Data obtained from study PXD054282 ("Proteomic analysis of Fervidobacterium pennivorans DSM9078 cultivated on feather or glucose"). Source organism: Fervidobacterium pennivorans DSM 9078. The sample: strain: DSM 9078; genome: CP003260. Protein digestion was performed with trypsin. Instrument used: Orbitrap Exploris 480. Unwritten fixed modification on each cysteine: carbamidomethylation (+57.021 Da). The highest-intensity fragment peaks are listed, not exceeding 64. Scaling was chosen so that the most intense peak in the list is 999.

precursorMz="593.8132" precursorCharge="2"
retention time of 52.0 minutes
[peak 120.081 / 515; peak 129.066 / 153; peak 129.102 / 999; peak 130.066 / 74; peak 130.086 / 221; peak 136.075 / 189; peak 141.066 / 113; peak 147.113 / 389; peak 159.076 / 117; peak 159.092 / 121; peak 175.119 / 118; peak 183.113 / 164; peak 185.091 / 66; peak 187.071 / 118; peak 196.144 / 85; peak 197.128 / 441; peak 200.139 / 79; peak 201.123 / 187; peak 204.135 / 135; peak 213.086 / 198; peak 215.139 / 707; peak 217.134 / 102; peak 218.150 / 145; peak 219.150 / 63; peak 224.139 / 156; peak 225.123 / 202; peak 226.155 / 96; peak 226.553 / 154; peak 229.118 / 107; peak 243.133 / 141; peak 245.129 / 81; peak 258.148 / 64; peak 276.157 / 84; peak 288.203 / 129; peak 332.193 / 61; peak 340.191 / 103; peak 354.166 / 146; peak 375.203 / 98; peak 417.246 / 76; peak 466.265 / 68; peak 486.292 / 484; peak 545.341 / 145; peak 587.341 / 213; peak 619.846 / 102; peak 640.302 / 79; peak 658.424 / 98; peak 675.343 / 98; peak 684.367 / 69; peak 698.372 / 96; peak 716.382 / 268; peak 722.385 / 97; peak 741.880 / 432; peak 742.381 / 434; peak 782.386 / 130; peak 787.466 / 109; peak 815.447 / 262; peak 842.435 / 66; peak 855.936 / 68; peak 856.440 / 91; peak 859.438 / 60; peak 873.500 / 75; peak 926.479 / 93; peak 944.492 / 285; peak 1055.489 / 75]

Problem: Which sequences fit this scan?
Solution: EIEVETPLEK - confident, 99%

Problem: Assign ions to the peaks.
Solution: 147.113 y1 | 276.157 y2 | 486.292 y4 | 587.341 y5 | 716.382 y6 | 815.447 y7 | 944.492 y8 | 243.133 b2 | 129.102 y1-H2O | 130.086 y1-NH3 | 698.372 y6-H2O | 926.479 y8-H2O | 225.123 b2-H2O | 354.166 b3-H2O | 215.139 a2

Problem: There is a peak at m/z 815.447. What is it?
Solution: m/z 815.447 corresponds to y7, i.e. the last 7 residues (VETPLEK), charge 1+.

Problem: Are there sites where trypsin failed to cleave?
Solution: Count: 0.

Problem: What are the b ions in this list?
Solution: b2.

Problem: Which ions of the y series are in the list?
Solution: y1, y2, y4, y5, y6, y7 and y8.